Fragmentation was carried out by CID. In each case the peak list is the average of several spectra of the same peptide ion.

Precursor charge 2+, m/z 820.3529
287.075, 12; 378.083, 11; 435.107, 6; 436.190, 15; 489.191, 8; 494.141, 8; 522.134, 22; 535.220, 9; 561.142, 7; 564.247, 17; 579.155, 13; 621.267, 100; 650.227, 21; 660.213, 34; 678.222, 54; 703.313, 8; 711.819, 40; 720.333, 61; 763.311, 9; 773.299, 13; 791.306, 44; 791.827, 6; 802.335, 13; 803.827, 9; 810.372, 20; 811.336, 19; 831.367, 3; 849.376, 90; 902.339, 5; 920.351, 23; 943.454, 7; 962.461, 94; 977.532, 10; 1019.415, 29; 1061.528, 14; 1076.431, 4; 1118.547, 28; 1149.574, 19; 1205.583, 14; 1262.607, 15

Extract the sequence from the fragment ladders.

Since the precursor at m/z 820.3529 has charge 2+, its neutral mass is 1638.691 Da.

y ladder from the C-terminus, baseline water + proton = 19.018:
y? 436.190: +417.172 = an unresolved gap
y? 564.247: +128.057 = Q
y? 621.267: +57.020 = G
y? 720.333: +99.066 = V
y? 849.376: +129.043 = E
y? 962.461: +113.085 = L/I
y? 1061.528: +99.067 = V
y? 1118.547: +57.019 = G
y? 1205.583: +87.036 = S
y? 1262.607: +57.024 = G
Intact peptide (MH+) less the final y ion: 377.09 = an unresolved gap

In the b series, reading runs from the N-terminus and begins at a proton (1.007):
b? 378.083: +377.076 = an unresolved gap
b? 435.107: +57.024 = G
b? 522.134: +87.027 = S
b? 579.155: +57.021 = G
b? 678.222: +99.067 = V
b? 791.306: +113.084 = L/I
b? 920.351: +129.045 = E
b? 1019.415: +99.064 = V
b? 1076.431: +57.016 = G

Combined: [377.076]GSGVLEVGQ[417.172]. These steps give only the mass of each gap. L stands for leucine or isoleucine, which have the same mass.

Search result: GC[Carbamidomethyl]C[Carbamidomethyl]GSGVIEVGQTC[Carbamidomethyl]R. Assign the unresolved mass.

377.076 Da is GC[Carbamidomethyl]C[Carbamidomethyl], whose residues add up to 377.083.
417.172 Da is TC[Carbamidomethyl]R, whose residues add up to 417.179.
Whole peptide: calculated 1638.691 Da, measured 1638.691.

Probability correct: 0.99
Interpreted peaks:
- 621.27: y5
- 962.46: y8
- 849.38: y7
- 720.33: y6
- 678.22: b7
- 791.31: b8
- 711.82: y13(2+)
- 660.21: b7-H2O
- 1019.42: b10
- 1118.55: y10
- 920.35: b9
- 522.13: b5
- 650.23: a7
- 811.34: p-H2O(2+)
- 564.25: y4
- 1262.61: y12
- 436.19: y3
- 1061.53: y9
- 1205.58: y11
- 773.30: b8-H2O
- 579.16: b6
- 378.08: b3
- 763.31: a8
- 494.14: a5
- 703.31: y6-NH3
- 561.14: b6-H2O
- 791.83: y14(2+)
- 435.11: b4
- 902.34: b9-H2O
- 1076.43: b11
- 831.37: y7-H2O